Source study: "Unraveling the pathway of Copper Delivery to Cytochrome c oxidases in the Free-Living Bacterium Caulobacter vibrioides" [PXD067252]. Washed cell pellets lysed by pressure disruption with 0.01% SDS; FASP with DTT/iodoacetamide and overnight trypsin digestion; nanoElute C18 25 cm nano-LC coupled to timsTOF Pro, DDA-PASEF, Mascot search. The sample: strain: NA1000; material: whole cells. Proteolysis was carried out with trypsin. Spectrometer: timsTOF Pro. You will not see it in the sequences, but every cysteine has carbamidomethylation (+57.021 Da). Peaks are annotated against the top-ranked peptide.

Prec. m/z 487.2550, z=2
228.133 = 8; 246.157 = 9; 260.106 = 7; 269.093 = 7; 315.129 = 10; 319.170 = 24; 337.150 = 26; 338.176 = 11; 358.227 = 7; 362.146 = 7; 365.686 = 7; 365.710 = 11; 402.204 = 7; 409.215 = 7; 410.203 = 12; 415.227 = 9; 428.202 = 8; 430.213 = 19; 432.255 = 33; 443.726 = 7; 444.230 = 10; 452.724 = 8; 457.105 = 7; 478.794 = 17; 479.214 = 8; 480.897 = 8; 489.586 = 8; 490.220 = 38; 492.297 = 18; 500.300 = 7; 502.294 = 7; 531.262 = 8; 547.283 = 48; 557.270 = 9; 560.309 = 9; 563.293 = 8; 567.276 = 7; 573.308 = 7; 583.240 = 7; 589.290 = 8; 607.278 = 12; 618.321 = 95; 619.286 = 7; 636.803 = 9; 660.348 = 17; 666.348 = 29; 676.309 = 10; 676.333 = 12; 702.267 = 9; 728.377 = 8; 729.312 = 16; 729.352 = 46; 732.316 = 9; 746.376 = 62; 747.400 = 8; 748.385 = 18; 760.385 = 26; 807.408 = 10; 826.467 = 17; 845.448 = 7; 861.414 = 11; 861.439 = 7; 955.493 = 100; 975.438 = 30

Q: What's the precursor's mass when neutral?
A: 972.495 Da, the result of (m/z minus 1.00728) times 2.

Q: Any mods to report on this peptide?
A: No, none.

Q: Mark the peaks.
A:
ion	m/z
y3	319.170
y4	432.255
y5	547.283
y6	618.321
y7	746.376
y8	845.448
b2	228.133
y4-17	415.227
y7-18	728.377
y7-17	729.352
b3-18	338.176
b4-18	409.215
b4-17	410.203
internal-QAD	315.129

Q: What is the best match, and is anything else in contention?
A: QVQADLSGR
How sure: 99%